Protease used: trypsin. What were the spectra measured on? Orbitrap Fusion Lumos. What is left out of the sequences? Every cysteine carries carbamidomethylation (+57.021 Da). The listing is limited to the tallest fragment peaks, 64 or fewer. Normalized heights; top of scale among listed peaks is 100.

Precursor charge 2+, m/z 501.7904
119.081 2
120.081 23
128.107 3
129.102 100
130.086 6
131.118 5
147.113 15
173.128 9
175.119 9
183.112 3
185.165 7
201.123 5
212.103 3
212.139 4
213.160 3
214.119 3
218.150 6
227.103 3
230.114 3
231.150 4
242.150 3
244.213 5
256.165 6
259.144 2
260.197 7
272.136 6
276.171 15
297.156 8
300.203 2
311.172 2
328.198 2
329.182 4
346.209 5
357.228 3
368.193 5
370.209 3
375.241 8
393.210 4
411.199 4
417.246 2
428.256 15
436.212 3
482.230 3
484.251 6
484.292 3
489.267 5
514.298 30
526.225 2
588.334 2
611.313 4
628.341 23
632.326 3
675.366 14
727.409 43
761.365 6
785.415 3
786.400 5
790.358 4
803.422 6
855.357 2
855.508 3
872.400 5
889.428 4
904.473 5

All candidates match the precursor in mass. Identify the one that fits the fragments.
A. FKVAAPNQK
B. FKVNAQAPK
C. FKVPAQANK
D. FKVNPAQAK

D.

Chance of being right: 0.99
What each peak is:
120.081: immonium F
129.102: y1-H2O
130.086: y1-NH3
147.113: y1
201.123: y2-NH3
212.103: internal NP
214.119: internal VN
218.150: y2
259.144: b2-NH3
276.171: b2
297.156: internal PAQ
311.172: internal VNP
328.198: y3-H2O
329.182: y3-NH3
346.209: y3
357.228: b3-H2O
368.193: internal PAQA
375.241: b3
411.199: internal NPAQ
417.246: y4
428.256: y8++
514.298: y5
611.313: y6-NH3
628.341: y6
727.409: y7
855.508: y8